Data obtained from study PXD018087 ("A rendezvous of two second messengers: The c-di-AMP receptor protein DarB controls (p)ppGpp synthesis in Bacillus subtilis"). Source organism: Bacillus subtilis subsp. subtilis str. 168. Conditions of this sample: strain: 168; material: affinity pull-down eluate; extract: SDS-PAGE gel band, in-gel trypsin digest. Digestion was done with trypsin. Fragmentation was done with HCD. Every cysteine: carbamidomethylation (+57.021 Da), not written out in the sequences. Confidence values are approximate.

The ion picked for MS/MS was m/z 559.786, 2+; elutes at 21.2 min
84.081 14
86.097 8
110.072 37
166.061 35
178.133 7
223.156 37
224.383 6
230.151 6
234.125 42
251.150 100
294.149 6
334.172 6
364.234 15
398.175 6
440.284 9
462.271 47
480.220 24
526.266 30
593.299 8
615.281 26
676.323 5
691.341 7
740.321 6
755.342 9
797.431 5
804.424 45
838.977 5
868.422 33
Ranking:
1. LHINDPIM[+15.9949]K with a sodium ion in place of a proton (+21.982 Da); the site is not settled (prob. 0.90)
Protein: Cyclic di-AMP receptor B (darB, O31698)
Position in protein: 97-105
Organism: Bacillus subtilis
Observed mass: 1117.557 Da
Fragment assignments: 294.149 = y2, 755.342 = y6, 868.422 = y7, 251.150 = b2, 364.234 = b3, 615.281 = b5, 230.151 = y2-CH4SO, 440.284 = y4-CH4SO, 691.341 = y6-CH4SO, 804.424 = y7-CH4SO, 223.156 = a2, 84.081 = immonium K-NH3, 86.097 = immonium L/I, 110.072 = immonium H